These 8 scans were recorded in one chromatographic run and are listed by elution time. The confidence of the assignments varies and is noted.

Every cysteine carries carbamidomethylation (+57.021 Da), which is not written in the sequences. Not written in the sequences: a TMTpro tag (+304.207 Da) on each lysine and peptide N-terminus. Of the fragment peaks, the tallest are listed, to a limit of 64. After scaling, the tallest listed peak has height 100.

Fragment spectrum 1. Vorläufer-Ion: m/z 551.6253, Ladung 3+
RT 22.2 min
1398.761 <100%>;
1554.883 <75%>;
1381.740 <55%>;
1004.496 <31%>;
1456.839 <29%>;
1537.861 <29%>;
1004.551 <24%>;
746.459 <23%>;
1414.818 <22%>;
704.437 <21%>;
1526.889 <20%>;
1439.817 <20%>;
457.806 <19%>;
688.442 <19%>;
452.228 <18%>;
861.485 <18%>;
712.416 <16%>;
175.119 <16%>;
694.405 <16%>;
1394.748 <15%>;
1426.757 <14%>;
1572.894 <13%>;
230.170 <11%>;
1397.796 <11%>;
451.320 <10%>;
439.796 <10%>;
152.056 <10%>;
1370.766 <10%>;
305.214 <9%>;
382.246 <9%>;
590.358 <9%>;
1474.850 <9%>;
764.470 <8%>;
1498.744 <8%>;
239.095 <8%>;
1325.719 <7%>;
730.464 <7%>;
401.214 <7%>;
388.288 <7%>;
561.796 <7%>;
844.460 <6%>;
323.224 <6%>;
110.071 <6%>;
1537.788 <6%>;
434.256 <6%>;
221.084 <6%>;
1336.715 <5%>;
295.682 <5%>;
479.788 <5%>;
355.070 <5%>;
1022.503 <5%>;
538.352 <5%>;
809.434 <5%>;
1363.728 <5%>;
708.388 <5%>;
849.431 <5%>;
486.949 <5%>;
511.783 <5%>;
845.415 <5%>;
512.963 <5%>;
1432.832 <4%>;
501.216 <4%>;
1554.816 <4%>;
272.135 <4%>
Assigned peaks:
746.46: b3
861.49: b4
694.41: y4-H3PO4
451.32: y1
305.21: cleaved tag
590.36: b2
844.46: b4-NH3
434.26: b1
295.68: b2 2+
538.35: y2
809.43: y5-H3PO4
ID: ERRN(deam)S(ph)SSK, weak, 45%
Neutral mass: 1651.854 Da

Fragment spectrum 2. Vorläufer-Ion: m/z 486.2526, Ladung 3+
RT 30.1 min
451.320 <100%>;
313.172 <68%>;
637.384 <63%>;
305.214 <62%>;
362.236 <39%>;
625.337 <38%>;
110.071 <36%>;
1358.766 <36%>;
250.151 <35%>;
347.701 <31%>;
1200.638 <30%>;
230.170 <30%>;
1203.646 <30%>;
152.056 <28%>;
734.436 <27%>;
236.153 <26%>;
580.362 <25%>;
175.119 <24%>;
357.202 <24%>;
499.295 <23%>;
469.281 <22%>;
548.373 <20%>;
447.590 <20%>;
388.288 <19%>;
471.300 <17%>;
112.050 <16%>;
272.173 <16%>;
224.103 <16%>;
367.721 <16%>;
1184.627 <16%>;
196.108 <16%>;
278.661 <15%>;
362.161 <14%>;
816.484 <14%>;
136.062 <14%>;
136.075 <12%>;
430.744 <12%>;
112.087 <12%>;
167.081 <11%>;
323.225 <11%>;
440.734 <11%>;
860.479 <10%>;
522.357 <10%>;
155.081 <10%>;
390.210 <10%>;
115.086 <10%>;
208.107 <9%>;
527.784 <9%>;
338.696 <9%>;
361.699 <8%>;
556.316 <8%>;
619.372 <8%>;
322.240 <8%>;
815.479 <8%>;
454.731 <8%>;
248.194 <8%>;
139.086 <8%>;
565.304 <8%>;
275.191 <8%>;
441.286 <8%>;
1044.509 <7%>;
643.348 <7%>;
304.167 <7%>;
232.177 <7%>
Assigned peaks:
451.32: y1
313.17: b4-H3PO4 2+
637.38: y3
305.21: cleaved tag
362.24: b1
625.34: b4-H3PO4
110.07: immonium H
250.15: b2 2+
734.44: y4
580.36: y2
499.30: b2
471.30: a2
367.72: y4 2+
278.66: b3 2+
362.16: b4 2+
430.74: y6-H3PO4 2+
860.48: y6-H3PO4
155.08: internal PG
390.21: b6-H3PO4 2+
361.70: b5-H3PO4 2+
556.32: b3
619.37: y3-H2O
454.73: b7-H3PO4 2+
ID: GHGS(ph)PGEK, very strong, 99%
PTMs: phosphorylation on S4
Cleavages seen: 7 of 7
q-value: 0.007
Neutral mass: 1455.736 Da
Order not shown by the fragments: none

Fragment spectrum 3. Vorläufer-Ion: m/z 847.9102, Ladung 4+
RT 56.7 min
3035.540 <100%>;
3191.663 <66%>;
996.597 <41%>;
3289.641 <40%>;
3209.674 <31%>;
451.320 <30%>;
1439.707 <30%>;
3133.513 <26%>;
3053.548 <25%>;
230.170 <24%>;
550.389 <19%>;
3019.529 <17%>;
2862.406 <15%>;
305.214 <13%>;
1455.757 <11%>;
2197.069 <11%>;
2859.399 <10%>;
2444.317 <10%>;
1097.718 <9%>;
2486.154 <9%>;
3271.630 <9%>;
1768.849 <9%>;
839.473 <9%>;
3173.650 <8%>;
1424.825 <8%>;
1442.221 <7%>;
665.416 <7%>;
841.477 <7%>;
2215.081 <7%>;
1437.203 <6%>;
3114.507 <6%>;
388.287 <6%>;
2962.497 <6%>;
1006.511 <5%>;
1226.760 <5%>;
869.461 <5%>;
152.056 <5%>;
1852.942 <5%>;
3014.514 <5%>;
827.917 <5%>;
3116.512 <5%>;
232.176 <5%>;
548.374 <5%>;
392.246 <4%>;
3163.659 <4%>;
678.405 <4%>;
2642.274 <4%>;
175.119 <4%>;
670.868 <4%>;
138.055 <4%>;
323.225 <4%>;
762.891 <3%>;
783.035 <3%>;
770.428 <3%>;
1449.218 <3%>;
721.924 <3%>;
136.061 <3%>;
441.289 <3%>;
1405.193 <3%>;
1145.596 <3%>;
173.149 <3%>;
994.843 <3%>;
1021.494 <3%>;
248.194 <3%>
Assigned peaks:
996.60: b4
451.32: y1
550.39: y2
305.21: cleaved tag
1097.72: y4
1424.83: y7-H2O
665.42: y3
1226.76: y5
392.25: b1
678.41: y6 2+
770.43: y8-H2O 2+
721.92: y7 2+
441.29: b3 2+
1145.60: b5-H2O
ID: SGKN(deam)S(ph)QEDS(ph)EDSEEKDVK, strong, 85%
PTMs: deamidation on N4, phosphorylation on S5 and phosphorylation on S9
Cleavages seen: 10 of 17
Neutral mass: 3387.612 Da
Order not shown by the fragments: G2-K3, S5-D11

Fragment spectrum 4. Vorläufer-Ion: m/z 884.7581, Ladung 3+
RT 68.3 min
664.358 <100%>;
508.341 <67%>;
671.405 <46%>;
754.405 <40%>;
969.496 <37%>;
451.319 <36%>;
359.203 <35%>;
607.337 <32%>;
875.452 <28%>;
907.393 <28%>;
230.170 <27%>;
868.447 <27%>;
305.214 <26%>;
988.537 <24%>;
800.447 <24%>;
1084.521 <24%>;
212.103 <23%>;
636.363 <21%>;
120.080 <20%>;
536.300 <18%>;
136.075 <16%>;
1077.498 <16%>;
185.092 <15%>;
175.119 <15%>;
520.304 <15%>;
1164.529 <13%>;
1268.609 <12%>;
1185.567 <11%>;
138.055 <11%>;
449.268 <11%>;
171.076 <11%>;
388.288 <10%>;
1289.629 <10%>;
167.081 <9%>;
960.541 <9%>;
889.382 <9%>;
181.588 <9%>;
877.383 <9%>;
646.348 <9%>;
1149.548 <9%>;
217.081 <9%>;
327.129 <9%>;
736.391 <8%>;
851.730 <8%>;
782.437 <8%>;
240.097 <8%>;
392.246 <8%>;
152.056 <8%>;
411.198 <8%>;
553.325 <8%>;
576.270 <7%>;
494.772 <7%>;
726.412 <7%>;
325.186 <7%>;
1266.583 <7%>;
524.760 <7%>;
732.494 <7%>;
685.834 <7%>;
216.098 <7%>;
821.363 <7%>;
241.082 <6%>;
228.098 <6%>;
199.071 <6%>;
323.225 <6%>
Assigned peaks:
664.36: b4
508.34: y2
671.41: y3
451.32: y1
875.45: b6
305.21: cleaved tag
988.54: b7
800.45: y4
636.36: a4
536.30: b3
136.08: immonium Y
449.27: b2
1289.63: y8-H3PO4
960.54: a7
646.35: b4-H2O
782.44: y4-H2O
325.19: internal PNL
ID: GSSQPNLSTSYS(ph)EQEYGK picked at isotope +2, weak, 55%; else GSSQPNLSTS(ph)YSEQEYGK picked at isotope +2, very weak, 15%; else GSSQPNLS(ph)TSYSEQEYGK picked at isotope +2, very weak, 15%; else GSSQPNLST(ph)SYSEQEYGK picked at isotope +2, very weak, 10%
Neutral mass: 2651.252 Da (M+2 peak)

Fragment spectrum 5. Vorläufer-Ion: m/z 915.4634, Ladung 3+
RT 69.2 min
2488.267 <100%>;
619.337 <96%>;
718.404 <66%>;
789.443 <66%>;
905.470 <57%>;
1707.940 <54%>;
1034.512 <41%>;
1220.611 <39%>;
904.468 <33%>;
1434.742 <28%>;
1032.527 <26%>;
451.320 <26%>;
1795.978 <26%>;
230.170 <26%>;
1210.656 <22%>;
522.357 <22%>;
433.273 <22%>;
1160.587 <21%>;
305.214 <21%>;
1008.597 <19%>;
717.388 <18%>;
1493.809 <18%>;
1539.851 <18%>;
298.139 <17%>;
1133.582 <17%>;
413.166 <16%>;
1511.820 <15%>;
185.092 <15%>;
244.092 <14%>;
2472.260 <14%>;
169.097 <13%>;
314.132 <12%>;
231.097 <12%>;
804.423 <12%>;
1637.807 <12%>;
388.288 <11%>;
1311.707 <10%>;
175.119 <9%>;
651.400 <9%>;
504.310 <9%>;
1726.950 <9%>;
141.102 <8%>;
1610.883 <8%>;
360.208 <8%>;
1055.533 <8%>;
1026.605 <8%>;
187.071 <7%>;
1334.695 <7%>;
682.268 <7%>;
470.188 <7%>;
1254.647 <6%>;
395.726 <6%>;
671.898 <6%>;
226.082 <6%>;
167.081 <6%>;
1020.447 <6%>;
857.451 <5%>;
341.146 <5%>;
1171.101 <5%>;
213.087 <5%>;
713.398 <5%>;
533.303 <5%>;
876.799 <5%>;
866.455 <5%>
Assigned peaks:
905.47: y9
1034.51: y10
1220.61: y12
1434.74: y14
1210.66: b6-H3PO4
305.21: cleaved tag
1008.60: b4-H2O
717.39: y7
1133.58: y11
1511.82: b9-H3PO4
804.42: y8
1311.71: b7-H3PO4
175.12: y1
1610.88: b10-H3PO4
1026.61: b4
533.30: y5
ID: SKSDS(ph)DTLSVETSPSSVATR picked at isotope +2, moderate, 80%; else S(ph)KSDSDTLSVETSPSSVATR picked at isotope +2, very weak, 5%; else SKS(ph)DSDTLSVETSPSSVATR picked at isotope +2, very weak, 5%
Neutral mass: 2743.368 Da (M+2 peak)

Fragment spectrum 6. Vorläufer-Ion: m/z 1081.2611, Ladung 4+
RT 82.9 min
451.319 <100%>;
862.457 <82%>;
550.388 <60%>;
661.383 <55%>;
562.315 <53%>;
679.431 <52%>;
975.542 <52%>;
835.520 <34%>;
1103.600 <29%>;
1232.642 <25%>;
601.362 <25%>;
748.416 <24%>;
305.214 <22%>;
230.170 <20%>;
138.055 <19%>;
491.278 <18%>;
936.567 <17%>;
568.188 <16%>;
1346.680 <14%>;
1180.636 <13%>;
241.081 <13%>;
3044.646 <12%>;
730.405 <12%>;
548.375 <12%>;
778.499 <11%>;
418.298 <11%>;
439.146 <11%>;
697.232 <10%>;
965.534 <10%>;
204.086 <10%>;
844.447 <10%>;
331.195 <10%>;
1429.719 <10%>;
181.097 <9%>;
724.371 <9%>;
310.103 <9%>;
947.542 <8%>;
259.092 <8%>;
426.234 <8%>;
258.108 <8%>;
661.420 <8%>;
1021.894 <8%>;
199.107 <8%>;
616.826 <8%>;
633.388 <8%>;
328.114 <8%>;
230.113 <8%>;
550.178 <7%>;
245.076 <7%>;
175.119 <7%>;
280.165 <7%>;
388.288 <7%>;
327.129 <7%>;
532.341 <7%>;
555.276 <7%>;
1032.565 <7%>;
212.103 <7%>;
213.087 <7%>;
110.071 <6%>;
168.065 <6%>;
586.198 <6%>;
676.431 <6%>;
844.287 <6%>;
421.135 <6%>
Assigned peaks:
451.32: y1
862.46: b6
550.39: y2
661.38: b4
562.32: b3
679.43: y3
975.54: b7
835.52: y5
1103.60: b8
1232.64: b9
748.42: b5
305.21: cleaved tag
491.28: b2
936.57: y6
1346.68: b10
1180.64: y8
241.08: internal EE-H2O
730.41: b5-H2O
778.50: y4
844.45: b6-H2O
1429.72: b11-H2O
181.10: internal PT-H2O
947.54: a7
259.09: internal EE
426.23: internal PTVQ
258.11: internal QE
661.42: y3-H2O
199.11: internal PT
633.39: a4
230.11: internal TQ
245.08: internal DE
555.28: internal PTVQE
212.10: internal TQ-H2O
ID: GEAVSNIQENTQT(ph)PTVQEESEEEEVDETGVEVK, moderate, 65%; else GEAVSNIQENTQTPTVQEES(ph)EEEEVDETGVEVK, very weak, 20%; else GEAVSNIQENTQTPT(ph)VQEESEEEEVDETGVEVK, very weak, 10%
Neutral mass: 4321.015 Da

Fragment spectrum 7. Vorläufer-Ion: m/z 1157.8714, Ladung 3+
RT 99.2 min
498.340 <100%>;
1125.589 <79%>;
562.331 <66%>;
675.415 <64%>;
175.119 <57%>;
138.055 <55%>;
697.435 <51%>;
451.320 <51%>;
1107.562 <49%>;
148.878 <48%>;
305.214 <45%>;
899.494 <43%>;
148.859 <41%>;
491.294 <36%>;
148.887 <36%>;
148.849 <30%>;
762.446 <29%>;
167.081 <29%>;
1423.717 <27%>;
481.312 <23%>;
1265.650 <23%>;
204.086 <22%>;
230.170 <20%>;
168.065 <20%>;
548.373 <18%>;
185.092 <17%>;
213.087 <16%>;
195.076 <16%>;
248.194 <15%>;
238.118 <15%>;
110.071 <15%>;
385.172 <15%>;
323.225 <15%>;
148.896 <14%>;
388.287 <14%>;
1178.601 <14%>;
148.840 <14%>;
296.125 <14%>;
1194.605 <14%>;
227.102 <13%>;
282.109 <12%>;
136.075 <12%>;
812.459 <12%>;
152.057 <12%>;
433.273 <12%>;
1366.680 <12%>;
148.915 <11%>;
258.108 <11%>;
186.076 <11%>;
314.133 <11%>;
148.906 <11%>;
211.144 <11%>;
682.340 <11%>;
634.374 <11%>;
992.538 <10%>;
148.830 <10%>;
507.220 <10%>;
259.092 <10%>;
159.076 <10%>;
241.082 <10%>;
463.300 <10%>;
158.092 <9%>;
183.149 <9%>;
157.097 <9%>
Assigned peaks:
498.34: y4
1125.59: y10
562.33: b2
675.42: b3
175.12: y1
697.44: y6
1107.56: b7
305.21: cleaved tag
899.49: y8
491.29: b1
762.45: b4
167.08: internal PS-H2O
1423.72: y14-H3PO4
481.31: y4-NH3
1265.65: y12-H3PO4
185.09: internal PS
213.09: internal DP
385.17: internal PSAE
1178.60: b8
296.13: internal PES-H2O
1194.61: y11-H3PO4
227.10: internal PE
812.46: y7
258.11: internal AEG
314.13: internal PES
211.14: internal PL
992.54: b6
159.08: internal AS
463.30: a1
158.09: y1-NH3
183.15: internal PL-CO
157.10: internal PS-CO
ID: WALSTEDANASDPSAEGTAS(ph)PESDAQPLIR picked at isotope +1, very strong, 99%
PTMs: phosphorylation on S20
Cleavages seen: 13 of 29
Neutral mass: 3470.592 Da (M+1 peak)
Order not shown by the fragments: T5-E6, N9-S20, P21-E22, A25-Q26, P27-I29

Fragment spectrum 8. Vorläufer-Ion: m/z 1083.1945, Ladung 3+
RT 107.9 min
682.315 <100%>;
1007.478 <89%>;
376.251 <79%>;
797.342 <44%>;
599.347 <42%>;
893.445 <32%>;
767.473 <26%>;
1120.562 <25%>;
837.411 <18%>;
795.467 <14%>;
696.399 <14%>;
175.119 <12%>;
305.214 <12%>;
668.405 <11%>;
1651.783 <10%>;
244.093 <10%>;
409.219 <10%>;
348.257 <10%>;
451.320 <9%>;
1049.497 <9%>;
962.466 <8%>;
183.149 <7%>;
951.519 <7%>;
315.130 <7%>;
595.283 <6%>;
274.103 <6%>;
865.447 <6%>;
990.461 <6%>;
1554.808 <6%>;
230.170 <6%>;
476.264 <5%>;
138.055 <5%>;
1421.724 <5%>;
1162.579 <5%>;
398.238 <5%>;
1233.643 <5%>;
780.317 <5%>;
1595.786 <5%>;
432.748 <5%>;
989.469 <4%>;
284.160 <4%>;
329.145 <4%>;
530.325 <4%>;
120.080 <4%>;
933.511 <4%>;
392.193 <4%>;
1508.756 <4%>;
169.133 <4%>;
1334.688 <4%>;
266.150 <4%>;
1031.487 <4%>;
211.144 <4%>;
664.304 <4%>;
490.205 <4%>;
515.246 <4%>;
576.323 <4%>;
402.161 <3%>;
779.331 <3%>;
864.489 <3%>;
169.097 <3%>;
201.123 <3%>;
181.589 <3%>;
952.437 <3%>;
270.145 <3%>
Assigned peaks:
682.32: y6
1007.48: y9
376.25: b1
797.34: y7
599.35: b4-H2O
1120.56: y10
795.47: b6-H2O
696.40: b5-H2O
175.12: y1
305.21: cleaved tag
244.09: internal DQ
409.22: y3
348.26: a1
1049.50: b8-H2O
962.47: b7-H2O
183.15: internal LP-CO
315.13: internal ADQ
595.28: y5
274.10: internal SAD
990.46: y9-NH3
1554.81: b14-H3PO4
1421.72: y13
1162.58: b9-H2O
1233.64: y11
780.32: y7-NH3
1595.79: y15
989.47: y9-H2O
284.16: internal SPV
530.33: b3
120.08: immonium F
392.19: y3-NH3
1508.76: y14
1334.69: y12
266.15: internal SPV-H2O
211.14: internal LP
664.30: y6-H2O
402.16: internal SADQ
779.33: y7-H2O
201.12: internal SL
ID: APGSPVS(ph)SLSADQASSSTLLPLN(deam)SGEFSR, strong, 90%
PTMs: phosphorylation on S7 and deamidation on N23
Cleavages seen: 14 of 28
Neutral mass: 3246.562 Da
Order not shown by the fragments: P2-G3, S4-A14, P21-L22, G25-E26, F27-S28

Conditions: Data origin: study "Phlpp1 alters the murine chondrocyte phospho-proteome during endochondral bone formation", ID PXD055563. The sample under study is from Mus musculus. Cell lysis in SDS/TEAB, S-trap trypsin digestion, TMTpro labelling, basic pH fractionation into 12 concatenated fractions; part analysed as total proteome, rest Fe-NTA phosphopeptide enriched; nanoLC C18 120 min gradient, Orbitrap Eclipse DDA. Recorded for this sample: material: chondrocytes; extract: phosphopeptide enriched (Fe-NTA); fraction: 05. Proteins were digested with trypsin.